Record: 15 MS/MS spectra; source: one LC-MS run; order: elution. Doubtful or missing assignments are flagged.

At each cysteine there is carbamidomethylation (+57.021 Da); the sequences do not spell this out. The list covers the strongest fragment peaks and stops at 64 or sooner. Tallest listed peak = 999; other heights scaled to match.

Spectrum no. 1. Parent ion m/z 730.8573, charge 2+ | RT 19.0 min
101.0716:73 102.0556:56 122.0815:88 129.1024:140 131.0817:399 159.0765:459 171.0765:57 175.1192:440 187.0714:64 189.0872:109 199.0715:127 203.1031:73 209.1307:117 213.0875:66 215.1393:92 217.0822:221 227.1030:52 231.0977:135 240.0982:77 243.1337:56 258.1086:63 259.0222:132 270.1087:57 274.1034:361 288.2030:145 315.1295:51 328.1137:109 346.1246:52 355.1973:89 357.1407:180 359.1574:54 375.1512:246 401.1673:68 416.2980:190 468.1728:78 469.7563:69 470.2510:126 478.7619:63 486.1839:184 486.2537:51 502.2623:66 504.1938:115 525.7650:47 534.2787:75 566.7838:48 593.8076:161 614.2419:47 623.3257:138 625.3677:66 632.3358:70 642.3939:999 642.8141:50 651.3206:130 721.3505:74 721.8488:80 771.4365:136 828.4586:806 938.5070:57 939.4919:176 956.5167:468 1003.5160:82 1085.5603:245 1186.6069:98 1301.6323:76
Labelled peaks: y1 +R = 175.1192, y2 +I = 288.2030, y3 +K = 416.2980, y5 +PE = 642.3939, y6 +E = 771.4365, y7 +G = 828.4586, y8 +Q = 956.5167, y8²⁺ = 478.7619, y9 +E = 1085.5603, y10 +T = 1186.6069, y10²⁺ = 593.8076, y11 +D = 1301.6323, y11²⁺ = 651.3206, b2 +SA = 159.0765, b3 +D = 274.1034, b4 +T = 375.1512, b5 +E = 504.1938, y5-NH3 = 625.3677, y8-H2O = 938.5070, y8-NH3 = 939.4919, y8-H2O²⁺ = 469.7563, y8-NH3²⁺ = 470.2510, y9-H2O²⁺ = 534.2787, b4-H2O = 357.1407, b5-H2O = 486.1839, b6-H2O = 614.2419, a2 = 131.0817, parent-H2O²⁺ = 721.3505, parent-NH3²⁺ = 721.8488, internal AD = 187.0714, internal DT-CO = 189.0872, internal DT-H2O = 199.0715, internal TE-CO = 203.1031, internal TE-H2O = 213.0875, internal DT = 217.0822, internal EP = 227.1030, internal TE = 231.0977, internal EQ-H2O = 240.0982, internal EQ = 258.1086, internal EQG = 315.1295, internal DTE-H2O = 328.1137, internal DTE = 346.1246, internal PEK = 355.1973, internal TEQ = 359.1574, imm(Q) = 101.0716, imm(E) = 102.0556
Peptide matches:
- SADTEQGEPEKIR isolated at M+1 (almost certain)

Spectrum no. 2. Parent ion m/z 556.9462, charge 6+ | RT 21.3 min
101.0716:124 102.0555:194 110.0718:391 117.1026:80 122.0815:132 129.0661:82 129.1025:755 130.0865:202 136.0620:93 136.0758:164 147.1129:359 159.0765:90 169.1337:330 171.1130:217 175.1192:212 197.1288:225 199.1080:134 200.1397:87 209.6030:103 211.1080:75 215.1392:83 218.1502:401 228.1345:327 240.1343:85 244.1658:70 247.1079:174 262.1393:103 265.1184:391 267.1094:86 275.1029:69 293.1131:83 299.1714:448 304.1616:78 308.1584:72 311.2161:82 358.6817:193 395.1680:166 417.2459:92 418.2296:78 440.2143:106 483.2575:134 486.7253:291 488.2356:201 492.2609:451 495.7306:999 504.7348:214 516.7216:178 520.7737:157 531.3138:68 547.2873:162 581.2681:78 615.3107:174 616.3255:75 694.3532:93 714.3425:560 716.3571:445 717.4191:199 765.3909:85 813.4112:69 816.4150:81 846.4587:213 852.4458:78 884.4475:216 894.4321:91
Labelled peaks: y1 +K = 147.1129, y2 +D = 262.1393, y4 +PE = 488.2356, y5 +K = 616.3255, y7 +AE = 816.4150, b2 +VP = 197.1288, y1-H2O = 129.1025, y1-NH3 = 130.0865, a2 = 169.1337, imm(Q) = 101.0716, imm(E) = 102.0555
Peptide matches:
- VPPTPVEEEKKPGDSGKEESAAGAQAEKPEDK isolated at M+2 (about even)

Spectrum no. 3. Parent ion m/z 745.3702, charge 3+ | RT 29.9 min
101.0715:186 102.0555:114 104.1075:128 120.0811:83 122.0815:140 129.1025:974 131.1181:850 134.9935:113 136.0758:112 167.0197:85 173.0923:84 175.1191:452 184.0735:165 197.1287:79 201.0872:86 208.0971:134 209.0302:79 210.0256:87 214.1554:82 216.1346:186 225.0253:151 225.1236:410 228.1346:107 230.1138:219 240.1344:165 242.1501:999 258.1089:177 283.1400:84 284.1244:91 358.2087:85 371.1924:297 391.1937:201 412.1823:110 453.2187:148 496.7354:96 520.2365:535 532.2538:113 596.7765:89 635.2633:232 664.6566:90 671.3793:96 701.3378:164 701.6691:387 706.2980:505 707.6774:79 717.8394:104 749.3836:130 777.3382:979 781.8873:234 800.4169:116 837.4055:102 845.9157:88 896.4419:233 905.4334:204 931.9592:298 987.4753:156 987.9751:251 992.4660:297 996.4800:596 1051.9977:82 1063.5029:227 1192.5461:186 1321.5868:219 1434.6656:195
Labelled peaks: y1 +R = 175.1191, y3 +SE = 391.1937, y4 +E = 520.2365, y5 +D = 635.2633, y6 +A = 706.2980, y7 +A = 777.3382, y8 +K = 905.4334, y8²⁺ = 453.2187, y9 +S = 992.4660, y9²⁺ = 496.7354, y10 +A = 1063.5029, y10²⁺ = 532.2538, y11 +E = 1192.5461, y11²⁺ = 596.7765, y12 +E = 1321.5868, y13 +L = 1434.6656, y13²⁺ = 717.8394, y14²⁺ +K = 781.8873, y15²⁺ +Q = 845.9157, y16²⁺ +T = 896.4419, y17²⁺ +A = 931.9592, y18²⁺ +E = 996.4800, y18³⁺ = 664.6566, b2 +LQ = 242.1501, b3 +E = 371.1924, y15-NH3²⁺ = 837.4055, y18-H2O²⁺ = 987.4753, y18-NH3²⁺ = 987.9751, y19-NH3²⁺ = 1051.9977, b2-NH3 = 225.1236, a2 = 214.1554, internal AT = 173.0923, internal EA = 201.0872, internal SK = 216.1346, internal TQ = 230.1138, internal QE = 258.1089, internal TQK = 358.2087, imm(Q) = 101.0715, imm(E) = 102.0555
Peptide matches:
- LQEATQKLEEASKAADESER isolated at M+1 (almost certain)

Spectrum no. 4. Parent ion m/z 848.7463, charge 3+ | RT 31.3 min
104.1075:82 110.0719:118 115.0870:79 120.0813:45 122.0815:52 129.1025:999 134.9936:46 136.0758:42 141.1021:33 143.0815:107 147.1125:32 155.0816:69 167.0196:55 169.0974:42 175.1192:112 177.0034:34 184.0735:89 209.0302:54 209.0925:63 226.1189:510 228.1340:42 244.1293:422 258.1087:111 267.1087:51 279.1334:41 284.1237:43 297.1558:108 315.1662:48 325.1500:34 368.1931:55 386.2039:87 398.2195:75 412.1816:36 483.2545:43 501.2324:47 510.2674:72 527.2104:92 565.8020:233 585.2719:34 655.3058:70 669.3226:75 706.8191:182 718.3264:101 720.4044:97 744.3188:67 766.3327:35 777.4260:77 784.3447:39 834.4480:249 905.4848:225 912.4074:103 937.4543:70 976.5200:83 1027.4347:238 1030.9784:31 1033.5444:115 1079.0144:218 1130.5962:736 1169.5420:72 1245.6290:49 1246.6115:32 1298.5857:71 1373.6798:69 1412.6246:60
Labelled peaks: y1 +R = 175.1192, y4 +SFT = 510.2674, y6 +PI = 720.4044, y7 +G = 777.4260, y8 +G = 834.4480, y9 +A = 905.4848, y10 +A = 976.5200, y11 +G = 1033.5444, y12 +P = 1130.5962, y12²⁺ = 565.8020, y13 +D = 1245.6290, y15 +GA = 1373.6798, y20²⁺ = 937.4543, y23²⁺ +PAD = 1079.0144, b2 +AA = 143.0815, b3 +D = 258.1087, b4 +K = 386.2039, b5 +P = 483.2545, b7 +AD = 669.3226, b10 +GAD = 912.4074, b12 +KE = 1169.5420, b12²⁺ = 585.2719, b15 +GAD = 1412.6246, b15²⁺ = 706.8191, b4-H2O = 368.1931, a2 = 115.0870, internal PA-CO = 141.1021, internal PG = 155.0816, internal PA = 169.0974, internal PGA = 226.1189, internal DK = 244.1293, internal PAD = 284.1237, internal PGAA = 297.1558, internal ADK = 315.1662, internal PADGA = 412.1816, internal PADGAD = 527.2104, imm(F) = 120.0813
Peptide matches:
- AADKPADGADKEGADPGAAGGPISFTR isolated at M+2 (almost certain)

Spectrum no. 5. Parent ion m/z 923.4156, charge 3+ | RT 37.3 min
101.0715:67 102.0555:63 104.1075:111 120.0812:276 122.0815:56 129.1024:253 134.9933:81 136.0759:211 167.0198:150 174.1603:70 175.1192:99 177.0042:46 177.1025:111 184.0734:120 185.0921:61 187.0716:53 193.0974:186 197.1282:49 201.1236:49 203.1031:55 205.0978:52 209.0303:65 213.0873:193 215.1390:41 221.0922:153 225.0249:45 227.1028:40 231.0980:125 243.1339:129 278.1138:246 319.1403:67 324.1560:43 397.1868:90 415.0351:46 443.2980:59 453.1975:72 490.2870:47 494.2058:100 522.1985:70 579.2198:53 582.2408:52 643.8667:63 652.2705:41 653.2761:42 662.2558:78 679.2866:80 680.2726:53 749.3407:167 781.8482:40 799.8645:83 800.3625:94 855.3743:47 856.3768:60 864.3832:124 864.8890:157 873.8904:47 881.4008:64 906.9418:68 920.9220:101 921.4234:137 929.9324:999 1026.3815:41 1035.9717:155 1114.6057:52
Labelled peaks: y4 = 490.2870, y15²⁺ = 881.4008, y16²⁺ +P = 929.9324, y18²⁺ +PD = 1035.9717, b2 +GY = 221.0922, b3 +G = 278.1138, y2-H2O = 243.1339, y16-H2O²⁺ = 920.9220, y16-NH3²⁺ = 921.4234, b5-NH3 = 522.1985, b6-NH3 = 579.2198, b7-H2O = 679.2866, b7-NH3 = 680.2726, a2 = 193.0974, internal GF-CO = 177.1025, internal PD-CO = 185.0921, internal TE-CO = 203.1031, internal GF = 205.0978, internal PD = 213.0873, internal PE = 227.1028, internal TE = 231.0980, internal GFN = 319.1403, internal PPE = 324.1560, internal PPEE = 453.1975, internal PPEEE = 582.2408, internal PPEEEA = 653.2761, imm(E) = 102.0555, imm(F) = 120.0812, imm(Y) = 136.0759
Peptide matches:
- GYGFNGTPDPPEEEAEEDKNTKTEL isolated at M+1 (highly likely)

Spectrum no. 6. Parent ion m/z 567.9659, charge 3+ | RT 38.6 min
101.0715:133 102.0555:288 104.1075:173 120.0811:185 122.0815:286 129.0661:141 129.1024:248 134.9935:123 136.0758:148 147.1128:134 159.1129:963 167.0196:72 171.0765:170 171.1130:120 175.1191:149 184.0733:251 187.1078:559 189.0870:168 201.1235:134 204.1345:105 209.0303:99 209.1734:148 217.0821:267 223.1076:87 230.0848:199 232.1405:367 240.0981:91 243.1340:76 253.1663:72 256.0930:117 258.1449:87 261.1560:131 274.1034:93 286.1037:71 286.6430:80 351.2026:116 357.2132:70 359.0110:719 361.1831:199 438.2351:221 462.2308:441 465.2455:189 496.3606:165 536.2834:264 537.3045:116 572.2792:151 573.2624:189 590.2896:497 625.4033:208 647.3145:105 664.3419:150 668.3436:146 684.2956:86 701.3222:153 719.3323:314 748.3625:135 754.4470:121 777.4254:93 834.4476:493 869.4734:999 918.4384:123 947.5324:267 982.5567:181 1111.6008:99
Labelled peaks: y1 +R = 175.1191, y2 +G = 232.1405, y3 +E = 361.1831, y4 +T = 462.2308, y5 +Q = 590.2896, y6 +E = 719.3323, b4 = 496.3606, b5 +E = 625.4033, b6 +E = 754.4470, b7 +D = 869.4734, b8 +L = 982.5567, b9 +E = 1111.6008, y4-NH3²⁺ = 223.1076, y5-H2O = 572.2792, y5-NH3 = 573.2624, y5-H2O²⁺ = 286.6430, y6-H2O = 701.3222, b2-NH3 = 253.1663, imm(Q) = 101.0715, imm(E) = 102.0555
Peptide matches:
- IRLIEEDLEQTEGR isolated at M+1 (almost certain)

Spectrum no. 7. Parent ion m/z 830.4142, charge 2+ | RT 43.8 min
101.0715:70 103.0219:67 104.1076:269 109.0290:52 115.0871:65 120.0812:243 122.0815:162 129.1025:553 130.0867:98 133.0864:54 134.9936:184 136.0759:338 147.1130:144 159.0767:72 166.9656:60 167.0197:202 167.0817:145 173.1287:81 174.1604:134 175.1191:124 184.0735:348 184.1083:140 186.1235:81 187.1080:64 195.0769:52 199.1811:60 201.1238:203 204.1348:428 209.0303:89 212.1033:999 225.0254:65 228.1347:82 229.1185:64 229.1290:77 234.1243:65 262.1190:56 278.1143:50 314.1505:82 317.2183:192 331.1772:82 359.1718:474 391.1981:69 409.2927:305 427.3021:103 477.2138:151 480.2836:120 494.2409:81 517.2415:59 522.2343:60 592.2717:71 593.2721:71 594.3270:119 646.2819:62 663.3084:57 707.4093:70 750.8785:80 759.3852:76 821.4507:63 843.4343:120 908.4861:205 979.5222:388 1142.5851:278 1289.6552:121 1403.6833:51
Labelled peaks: y1 +K = 147.1130, y2 +G = 204.1348, y3 +I = 317.2183, y4 +Y = 480.2836, y5 +N = 594.3270, y6 +L = 707.4093, y7 +N = 821.4507, y8 +S = 908.4861, y9 +A = 979.5222, y10 +Y = 1142.5851, y11 +F = 1289.6552, y13²⁺ +PN = 750.8785, b2 +AS = 159.0767, b5 +PNF = 517.2415, y1-H2O = 129.1025, y1-NH3 = 130.0867, y2-H2O = 186.1235, y2-NH3 = 187.1080, a3 = 228.1347, internal PNF = 359.1718, internal LNY = 391.1981, internal PNFY = 522.2343, internal PNFYA = 593.2721, imm(F) = 120.0812, imm(Y) = 136.0759
Peptide matches:
- ASPNFYASNLNYIGK isolated at M+1 (almost certain)

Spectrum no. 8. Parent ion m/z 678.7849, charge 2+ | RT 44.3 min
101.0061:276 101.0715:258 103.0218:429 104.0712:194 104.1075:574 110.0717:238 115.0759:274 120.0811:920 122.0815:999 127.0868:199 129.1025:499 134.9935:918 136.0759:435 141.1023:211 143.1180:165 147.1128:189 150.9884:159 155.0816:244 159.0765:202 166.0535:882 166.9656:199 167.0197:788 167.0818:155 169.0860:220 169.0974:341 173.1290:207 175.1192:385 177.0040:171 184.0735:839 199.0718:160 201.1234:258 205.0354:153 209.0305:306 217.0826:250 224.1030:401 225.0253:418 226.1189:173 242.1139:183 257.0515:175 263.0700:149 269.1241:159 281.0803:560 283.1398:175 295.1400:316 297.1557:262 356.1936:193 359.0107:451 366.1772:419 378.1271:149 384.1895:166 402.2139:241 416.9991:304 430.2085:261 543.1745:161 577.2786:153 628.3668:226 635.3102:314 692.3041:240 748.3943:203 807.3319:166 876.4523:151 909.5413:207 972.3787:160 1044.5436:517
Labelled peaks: y1 +M[+15.9949] = 166.0535, y2 +D = 281.0803, y4 +FD = 543.1745, y9 = 972.3787, b2 +GP = 155.0816, b3 +S = 242.1139, b5 +AA = 384.1895, y2-CH4SO = 217.0826, y2-H2O = 263.0700, b3-H2O = 224.1030, b4-H2O = 295.1400, b5-H2O = 366.1772, a2 = 127.0868, a5 = 356.1936, internal PAG = 226.1189, internal PAGG = 283.1398, internal APAG = 297.1557, internal FDD = 378.1271, internal PAGGF = 430.2085, internal PAGGFF = 577.2786, imm(F) = 120.0811
Peptide matches:
- GPSAAPAGGFFDDM[+15.9949] isolated at M+1 (highly likely)

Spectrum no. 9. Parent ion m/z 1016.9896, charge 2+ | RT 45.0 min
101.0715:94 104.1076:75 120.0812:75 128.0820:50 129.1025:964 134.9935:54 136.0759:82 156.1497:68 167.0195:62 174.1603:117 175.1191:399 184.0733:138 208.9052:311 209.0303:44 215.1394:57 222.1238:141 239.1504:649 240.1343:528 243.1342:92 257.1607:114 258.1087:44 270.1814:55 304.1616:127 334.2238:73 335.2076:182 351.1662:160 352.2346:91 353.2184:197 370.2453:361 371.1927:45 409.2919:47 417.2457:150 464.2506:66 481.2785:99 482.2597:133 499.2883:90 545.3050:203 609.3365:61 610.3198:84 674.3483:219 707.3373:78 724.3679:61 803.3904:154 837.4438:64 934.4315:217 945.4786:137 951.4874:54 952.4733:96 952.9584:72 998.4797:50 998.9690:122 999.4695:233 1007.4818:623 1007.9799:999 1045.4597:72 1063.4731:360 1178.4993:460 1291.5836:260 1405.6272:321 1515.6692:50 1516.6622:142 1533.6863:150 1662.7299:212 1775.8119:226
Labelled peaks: y1 +R = 175.1191, y2 +E = 304.1616, y3 +L = 417.2457, y4 +Q = 545.3050, y5 +E = 674.3483, y6 +E = 803.3904, y7 +M = 934.4315, y8 +E = 1063.4731, y9 +D = 1178.4993, y10 +L = 1291.5836, y11 +N = 1405.6272, y12 +Q = 1533.6863, y13 +E = 1662.7299, y14 +L = 1775.8119, b2 +QK = 257.1607, b3 +L = 370.2453, b4 +E = 499.2883, y8-H2O = 1045.4597, y12-H2O = 1515.6692, y12-NH3 = 1516.6622, b2-H2O = 239.1504, b2-NH3 = 240.1343, b3-H2O = 352.2346, b3-NH3 = 353.2184, b4-H2O = 481.2785, b4-NH3 = 482.2597, b5-H2O = 609.3365, b5-NH3 = 610.3198, b6-NH3 = 724.3679, b7-NH3 = 837.4438, b8-H2O = 951.4874, a1 = 101.0715, parent-H2O²⁺ = 1007.4818, parent-NH3²⁺ = 1007.9799, internal LE-CO = 215.1394, internal LE = 243.1342, internal EQ = 258.1087, internal LEQ = 371.1927
Peptide matches:
- QKLEQNLDEMEEQLER isolated at M+1 (almost certain)

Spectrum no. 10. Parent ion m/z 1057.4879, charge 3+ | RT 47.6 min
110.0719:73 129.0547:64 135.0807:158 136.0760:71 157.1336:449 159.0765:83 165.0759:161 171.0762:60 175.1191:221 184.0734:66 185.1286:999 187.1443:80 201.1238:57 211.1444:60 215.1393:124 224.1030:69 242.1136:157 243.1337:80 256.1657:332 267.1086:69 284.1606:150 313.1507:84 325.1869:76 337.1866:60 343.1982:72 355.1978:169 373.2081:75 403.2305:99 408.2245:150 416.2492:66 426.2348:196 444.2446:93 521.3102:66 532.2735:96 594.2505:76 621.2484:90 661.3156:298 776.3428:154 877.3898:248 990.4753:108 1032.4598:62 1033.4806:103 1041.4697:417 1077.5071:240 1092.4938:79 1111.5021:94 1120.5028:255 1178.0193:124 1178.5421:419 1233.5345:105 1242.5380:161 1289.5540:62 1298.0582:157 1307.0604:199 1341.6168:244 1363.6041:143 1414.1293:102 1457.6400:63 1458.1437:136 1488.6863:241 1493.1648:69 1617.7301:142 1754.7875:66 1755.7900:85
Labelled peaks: y1 +R = 175.1191, y3 +VE = 403.2305, y4 +E = 532.2735, y5 +E = 661.3156, y6 +D = 776.3428, y7 +T = 877.3898, y8 +L = 990.4753, y9 +S = 1077.5071, y11 +YT = 1341.6168, y12 +F = 1488.6863, y13 +E = 1617.7301, y14 +H = 1754.7875, y17²⁺ +PTE = 1041.4697, y19²⁺ +GT = 1120.5028, y20²⁺ +D = 1178.0193, y21²⁺ +E = 1242.5380, y22²⁺ +E = 1307.0604, y23²⁺ +L = 1363.6041, y24²⁺ +T = 1414.1293, y25²⁺ +S = 1457.6400, y26²⁺ +A = 1493.1648, b2 +LA = 185.1286, b3 +A = 256.1657, b4 +S = 343.1982, b5 +T = 444.2446, y17-H2O²⁺ = 1032.4598, y19-H2O²⁺ = 1111.5021, y21-H2O²⁺ = 1233.5345, y22-H2O²⁺ = 1298.0582, b4-H2O = 325.1869, b5-H2O = 426.2348, a2 = 157.1336, a5 = 416.2492, internal AS = 159.0765, internal TL-CO = 187.1443, internal SL = 201.1238, internal TL = 215.1393, internal LE = 243.1337, internal EH = 267.1086, internal ASTL = 373.2081, internal PTEHE = 594.2505, imm(H) = 110.0719, imm(Y) = 136.0760, y25²⁺ M+1 = 1458.1437, y14 M+1 = 1755.7900
Peptide matches:
- LAASTLEEDGTPTEHEFYTSLTDEEVER isolated at M+1 (almost certain)

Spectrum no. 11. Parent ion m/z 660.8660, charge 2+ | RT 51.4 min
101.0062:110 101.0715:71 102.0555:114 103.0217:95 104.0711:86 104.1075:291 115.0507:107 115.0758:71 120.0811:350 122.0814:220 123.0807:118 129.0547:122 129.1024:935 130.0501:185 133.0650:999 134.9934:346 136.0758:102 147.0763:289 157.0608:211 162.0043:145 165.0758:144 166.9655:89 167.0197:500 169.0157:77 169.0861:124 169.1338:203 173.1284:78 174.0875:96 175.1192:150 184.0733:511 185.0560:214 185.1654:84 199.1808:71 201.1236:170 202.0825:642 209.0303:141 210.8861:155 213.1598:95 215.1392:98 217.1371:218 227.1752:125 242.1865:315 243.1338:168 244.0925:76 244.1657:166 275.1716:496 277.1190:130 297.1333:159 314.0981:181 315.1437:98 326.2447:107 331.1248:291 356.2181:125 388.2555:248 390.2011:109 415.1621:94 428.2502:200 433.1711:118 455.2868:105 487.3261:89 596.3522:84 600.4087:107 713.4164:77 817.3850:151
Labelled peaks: y1 +Q = 147.0763, y2 +K = 275.1716, y3 +L = 388.2555, y4 +V = 487.3261, y5 +L = 600.4087, b2 +SN = 202.0825, b3 +E = 331.1248, y1-NH3 = 130.0501, b2-H2O = 184.0733, b2-NH3 = 185.0560, b3-NH3 = 314.0981, a2 = 174.0875, internal ILV = 326.2447, internal EIL = 356.2181, internal FEI = 390.2011, internal EILV = 455.2868, imm(Q) = 101.0715, imm(E) = 102.0555, imm(F) = 120.0811
Peptide matches:
- SNEFEILVLKQ isolated at M+1 (almost certain)

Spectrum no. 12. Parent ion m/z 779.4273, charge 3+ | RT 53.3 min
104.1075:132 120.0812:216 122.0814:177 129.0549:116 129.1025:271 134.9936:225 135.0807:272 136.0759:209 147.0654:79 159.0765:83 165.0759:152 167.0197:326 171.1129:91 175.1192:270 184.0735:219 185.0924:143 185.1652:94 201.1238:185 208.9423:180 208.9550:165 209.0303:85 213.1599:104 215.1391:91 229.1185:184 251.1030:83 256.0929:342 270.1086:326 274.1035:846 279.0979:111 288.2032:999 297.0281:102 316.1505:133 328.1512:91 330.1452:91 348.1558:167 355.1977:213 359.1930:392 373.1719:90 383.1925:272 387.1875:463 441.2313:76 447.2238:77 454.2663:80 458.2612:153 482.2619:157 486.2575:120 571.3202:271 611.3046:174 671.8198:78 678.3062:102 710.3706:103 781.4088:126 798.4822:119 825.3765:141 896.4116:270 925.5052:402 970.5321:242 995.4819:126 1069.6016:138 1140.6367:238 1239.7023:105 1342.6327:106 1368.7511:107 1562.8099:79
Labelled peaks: y1 +R = 175.1192, y2 +I = 288.2032, y5 +PAD = 571.3202, y7 +KV = 798.4822, y9 +GD = 970.5321, y10 +V = 1069.6016, y11 +A = 1140.6367, y12 +V = 1239.7023, y13 +E = 1368.7511, y18²⁺ = 925.5052, b2 +AS = 159.0765, b3 +D = 274.1035, b4 +L = 387.1875, b5 +V = 486.2575, b3-H2O = 256.0929, a4 = 359.1930, a5 = 458.2612, internal PGD = 270.1086, internal SDL = 316.1505, internal PGDI = 383.1925, internal PGDIV = 482.2619, internal PGDIVE = 611.3046
Peptide matches:
- ASDLVPGDIVEVAVGDKVPADIR isolated at M+1 (almost certain)

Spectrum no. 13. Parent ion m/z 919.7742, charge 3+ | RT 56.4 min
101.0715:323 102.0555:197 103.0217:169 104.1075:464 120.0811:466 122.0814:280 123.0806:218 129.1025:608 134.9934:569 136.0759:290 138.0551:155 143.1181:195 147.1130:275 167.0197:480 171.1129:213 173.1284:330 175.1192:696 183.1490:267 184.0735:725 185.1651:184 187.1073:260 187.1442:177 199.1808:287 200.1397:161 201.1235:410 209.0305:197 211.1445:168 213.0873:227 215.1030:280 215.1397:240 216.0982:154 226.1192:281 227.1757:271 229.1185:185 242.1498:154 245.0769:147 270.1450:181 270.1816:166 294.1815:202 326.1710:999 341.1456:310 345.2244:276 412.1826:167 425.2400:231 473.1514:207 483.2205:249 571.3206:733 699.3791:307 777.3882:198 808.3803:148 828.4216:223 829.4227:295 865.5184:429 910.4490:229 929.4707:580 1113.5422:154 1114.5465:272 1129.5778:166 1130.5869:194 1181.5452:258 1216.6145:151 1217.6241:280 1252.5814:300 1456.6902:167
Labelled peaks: y1 +K = 147.1130, y2 +F = 294.1815, y7 = 865.5184, b2 +VD = 215.1030, y1-H2O = 129.1025, a2 = 187.1073, imm(Q) = 101.0715, imm(E) = 102.0555, imm(F) = 120.0811
Peptide matches:
- VDVDENEETAGSQGIEAM[+15.9949]PTFLLFK isolated at M+1 (about even)

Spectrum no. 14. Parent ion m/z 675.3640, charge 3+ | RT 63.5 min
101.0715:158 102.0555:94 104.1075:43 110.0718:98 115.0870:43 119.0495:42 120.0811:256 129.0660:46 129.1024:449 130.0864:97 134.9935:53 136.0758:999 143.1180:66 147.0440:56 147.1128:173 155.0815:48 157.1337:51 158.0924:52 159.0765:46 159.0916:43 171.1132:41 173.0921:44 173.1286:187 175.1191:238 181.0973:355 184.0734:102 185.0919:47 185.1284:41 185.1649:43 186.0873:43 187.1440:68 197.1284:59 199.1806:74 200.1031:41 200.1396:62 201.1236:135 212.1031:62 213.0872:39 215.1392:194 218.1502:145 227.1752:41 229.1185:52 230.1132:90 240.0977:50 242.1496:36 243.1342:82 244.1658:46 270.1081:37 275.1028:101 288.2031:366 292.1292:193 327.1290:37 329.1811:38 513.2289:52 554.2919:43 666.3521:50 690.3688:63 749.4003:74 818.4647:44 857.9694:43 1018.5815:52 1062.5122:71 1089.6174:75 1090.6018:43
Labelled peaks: y1 +K = 147.1128, y2 +A = 218.1502, y6 = 690.3688, y7 +K = 818.4647, y9 +SL = 1018.5815, y10 +A = 1089.6174, b2 +YQ = 292.1292, y1-H2O = 129.1024, y1-NH3 = 130.0864, y2-H2O = 200.1396, y2-NH3 = 201.1236, y3-H2O = 329.1811, y16-NH3²⁺ = 857.9694, b2-NH3 = 275.1028, imm(Q) = 101.0715, imm(E) = 102.0555, imm(Y) = 136.0758
Peptide matches:
- YQQTTQALASLKTELEAK isolated at M+1 (highly likely)

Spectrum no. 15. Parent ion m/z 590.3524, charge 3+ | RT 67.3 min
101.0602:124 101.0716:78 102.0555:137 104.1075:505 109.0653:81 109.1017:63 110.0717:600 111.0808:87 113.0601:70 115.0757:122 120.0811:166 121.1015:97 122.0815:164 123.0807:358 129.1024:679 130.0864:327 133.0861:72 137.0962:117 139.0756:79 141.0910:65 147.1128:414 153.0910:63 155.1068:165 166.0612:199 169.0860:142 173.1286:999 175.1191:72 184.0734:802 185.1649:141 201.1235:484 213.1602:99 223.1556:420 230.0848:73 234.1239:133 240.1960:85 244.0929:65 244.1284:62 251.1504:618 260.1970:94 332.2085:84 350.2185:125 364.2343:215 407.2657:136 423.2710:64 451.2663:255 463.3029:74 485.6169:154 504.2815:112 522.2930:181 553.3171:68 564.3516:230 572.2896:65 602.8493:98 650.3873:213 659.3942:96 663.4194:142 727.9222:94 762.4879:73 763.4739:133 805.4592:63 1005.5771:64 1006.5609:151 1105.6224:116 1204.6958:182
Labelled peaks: y1 +K = 147.1128, y2 +L = 260.1970, y3 +F = 407.2657, y4 +D = 522.2930, y5 +K = 650.3873, y6 +L = 763.4739, y8 +NE = 1006.5609, y9 +V = 1105.6224, y9²⁺ = 553.3171, y10 +V = 1204.6958, y10²⁺ = 602.8493, y11²⁺ +I = 659.3942, y12²⁺ +H = 727.9222, y12³⁺ = 485.6169, b2 +TV = 201.1235, b4 +IH = 451.2663, b5 +I = 564.3516, b6 +V = 663.4194, b7 +V = 762.4879, b9 +NE = 1005.5771, y1-H2O = 129.1024, y1-NH3 = 130.0864, y4-H2O = 504.2815, a2 = 173.1286, a4 = 423.2710, internal VI-CO = 185.1649, internal VI = 213.1602, internal IH-CO = 223.1556, internal NE = 244.0929, internal KD = 244.1284, internal IH = 251.1504, internal VIH = 350.2185, internal IHI = 364.2343, internal VIHI = 463.3029, imm(E) = 102.0555, imm(H) = 110.0717, imm(F) = 120.0811
Peptide matches:
- TVIHIVVNELKDFLK isolated at M+1 (almost certain)

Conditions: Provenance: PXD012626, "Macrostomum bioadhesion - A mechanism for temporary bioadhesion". Source organism: Macrostomum lignano. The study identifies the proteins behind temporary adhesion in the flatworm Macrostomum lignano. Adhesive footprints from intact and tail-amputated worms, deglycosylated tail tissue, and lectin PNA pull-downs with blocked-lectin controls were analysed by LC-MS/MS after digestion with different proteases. Experimental condition: strain: DV1. Proteolytic enzyme: trypsin. Fragmentation by HCD; spectra measured on Q Exactive.